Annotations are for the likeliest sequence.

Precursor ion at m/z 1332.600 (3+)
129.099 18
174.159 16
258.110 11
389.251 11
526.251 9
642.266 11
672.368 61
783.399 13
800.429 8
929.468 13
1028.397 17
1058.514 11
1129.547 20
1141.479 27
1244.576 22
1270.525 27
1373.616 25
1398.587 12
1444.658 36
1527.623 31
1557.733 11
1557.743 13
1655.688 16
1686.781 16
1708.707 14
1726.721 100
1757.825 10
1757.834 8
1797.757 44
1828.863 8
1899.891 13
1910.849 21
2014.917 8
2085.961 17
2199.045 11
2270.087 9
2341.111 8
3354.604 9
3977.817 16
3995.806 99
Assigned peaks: [(389.251, "y(3)"), (672.368, "y(6)"), (800.429, "y(7)"), (929.468, "y(8)"), (1058.514, "y(9)"), (1129.547, "y(10)"), (1244.576, "y(11)"), (1373.616, "y(12)"), (1444.658, "y(13)"), (1557.743, "y(14)"), (1686.781, "y(15)"), (1757.825, "y(16)"), (1828.863, "y(17)"), (1899.891, "y(18)"), (2014.917, "y(19)"), (2085.961, "y(20)"), (2199.045, "y(21)"), (2270.087, "y(22)"), (2341.111, "y(23)"), (3354.604, "y(31)"), (1028.397, "b(9)"), (1141.479, "b(10)"), (1270.525, "b(11)"), (1398.587, "b(12)"), (1527.623, "b(13)"), (1655.688, "b(14)"), (1726.721, "b(15)"), (1797.757, "b(16)"), (1910.849, "b(17)"), (783.399, "y(7)-NH3"), (1708.707, "b(15)-H2O"), (3995.806, "precursor"), (258.110, "int EQ")]
Proposed peptide: [Gln->pyro-Glu]-QGWGDDEKELEQEQAAIADAAAELAEDAEEQPADNKK (confident)
Chemical formula: C167H255N45O69; Intensity explained: 90%; Bond coverage: 25 of 36; Measured neutral mass: 3994.778 Da; Order taken from the database: Q1-D6, E7-E9, P32-D34, N35-K37

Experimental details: Protease: trypsin.